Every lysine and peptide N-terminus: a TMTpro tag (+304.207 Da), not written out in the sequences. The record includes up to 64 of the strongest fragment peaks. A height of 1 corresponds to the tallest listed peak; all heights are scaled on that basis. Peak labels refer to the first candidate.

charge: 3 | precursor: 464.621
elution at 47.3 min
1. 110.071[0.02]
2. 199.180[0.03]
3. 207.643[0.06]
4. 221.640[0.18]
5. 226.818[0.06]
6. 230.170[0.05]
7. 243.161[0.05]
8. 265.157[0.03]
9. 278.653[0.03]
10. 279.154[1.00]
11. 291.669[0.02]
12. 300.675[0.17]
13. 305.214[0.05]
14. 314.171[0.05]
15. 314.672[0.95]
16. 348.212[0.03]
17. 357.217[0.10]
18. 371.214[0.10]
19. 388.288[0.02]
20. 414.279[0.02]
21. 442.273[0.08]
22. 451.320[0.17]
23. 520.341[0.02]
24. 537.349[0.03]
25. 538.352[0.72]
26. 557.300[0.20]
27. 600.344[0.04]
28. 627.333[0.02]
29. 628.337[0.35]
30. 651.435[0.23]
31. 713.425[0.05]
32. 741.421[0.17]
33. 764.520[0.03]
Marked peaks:
mz,ion
451.32,y1+ +K
538.35,y2+ +S
651.44,y3+ +I
764.52,y4+ +L
442.27,b1+ +H
221.64,b1++
557.30,b2+ +D
279.15,b2++
628.34,b3+ +A
314.67,b3++
741.42,b4+ +L
371.21,b4++
520.34,y2-H2O+
414.28,a1+
600.34,a3+
713.43,a4+
110.07,immonium H
305.21,intact tag
Ranked matches: {"HDALISK": "near certain"}
PTMs: only the fixed ones
Theoretical neutral mass: 1390.8429 Da
Bond coverage: 6 of 6
Precursor neutral mass: 1390.841 Da

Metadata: Proteolytic enzyme: trypsin. Data were collected on Orbitrap Fusion Lumos.